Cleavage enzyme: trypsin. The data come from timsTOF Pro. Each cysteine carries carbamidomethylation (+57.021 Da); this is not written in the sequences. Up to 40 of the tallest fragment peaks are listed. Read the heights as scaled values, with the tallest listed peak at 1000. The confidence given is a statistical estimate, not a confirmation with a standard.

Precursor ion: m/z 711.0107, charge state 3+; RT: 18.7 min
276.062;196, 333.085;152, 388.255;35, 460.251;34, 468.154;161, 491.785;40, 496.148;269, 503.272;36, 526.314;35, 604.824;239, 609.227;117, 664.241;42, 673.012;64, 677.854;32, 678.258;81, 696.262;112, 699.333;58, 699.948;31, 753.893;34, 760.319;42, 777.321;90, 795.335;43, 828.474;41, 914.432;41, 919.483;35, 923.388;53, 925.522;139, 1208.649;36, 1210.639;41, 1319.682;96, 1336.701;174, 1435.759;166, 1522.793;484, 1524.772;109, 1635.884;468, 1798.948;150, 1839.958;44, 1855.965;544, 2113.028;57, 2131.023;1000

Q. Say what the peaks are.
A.
388.255  y_3 +LQK
828.474  y_7
925.522  y_8 +P
491.785  y_9^2+ +G
1208.649  y_11 +PE
604.824  y_11^2+
1336.701  y_12 +Q
1435.759  y_13 +V
1522.793  y_14 +S
1635.884  y_15 +L
1798.948  y_16 +Y
1855.965  y_17 +G
276.062  b_2 +DC
333.085  b_3 +G
496.148  b_4 +Y
609.227  b_5 +L
696.262  b_6 +S
795.335  b_7 +V
923.388  b_8 +Q
1319.682  y_12-17
919.483  y_17-18^2+
678.258  b_6-18
777.321  b_7-18
468.154  a_4
2131.023  prec

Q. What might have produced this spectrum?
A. {"DCGYLSVQPEGPGVFHLQK": 0.99}

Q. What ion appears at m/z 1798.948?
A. m/z 1798.948 is y_16: the last 16 residues (YLSVQPEGPGVFHLQK), charge 1+.